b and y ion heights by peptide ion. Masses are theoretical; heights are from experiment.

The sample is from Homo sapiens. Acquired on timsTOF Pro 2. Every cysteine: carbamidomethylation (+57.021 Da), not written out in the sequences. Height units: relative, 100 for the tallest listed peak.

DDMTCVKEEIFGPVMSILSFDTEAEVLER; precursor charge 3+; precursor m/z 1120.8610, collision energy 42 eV
417.246 12 y3
516.314 33 y4
645.357 35 y5
811.365 50 b14²⁺
920.402 100 b16²⁺
997.001 32 y18²⁺
1208.579 63 y10
1368.581 25 b11
1408.695 54 y12

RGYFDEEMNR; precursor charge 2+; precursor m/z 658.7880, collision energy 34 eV
420.202 55 y3
524.262 40 b4
639.289 28 b5
678.288 57 y5
768.331 72 b6
793.315 38 y6
897.374 72 b7
1028.414 100 b8
1160.468 47 y9

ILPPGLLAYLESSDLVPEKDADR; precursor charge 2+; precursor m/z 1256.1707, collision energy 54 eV
324.228 13 b3
476.210 87 y4
478.302 43 b5
591.386 13 b6
604.305 31 y5
775.508 16 b8
830.400 51 y7
929.469 88 y8
938.571 13 b9
1042.553 15 y9
1051.655 67 b10
1180.698 49 b11
1244.612 100 y11
1331.644 27 y12
1460.686 43 y13
1469.789 32 b14
1573.770 67 y14
1681.941 31 b16

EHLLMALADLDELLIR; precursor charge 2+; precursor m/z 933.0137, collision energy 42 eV
267.109 12 b2
288.203 13 y2
380.193 100 b3
401.287 16 y3
493.277 87 b4
514.371 26 y4
624.317 49 b5
643.414 35 y5
695.354 80 b6
758.441 26 y6
808.439 20 b7
871.525 13 y7
879.476 37 b8
986.552 26 y8
994.503 28 b9
1057.589 58 y9
1107.587 5 b10
1170.673 50 y10
1222.614 19 b11
1241.710 47 y11
1351.656 9 b12
1372.750 27 y12
1464.740 8 b13
1485.834 32 y13
1598.919 23 y14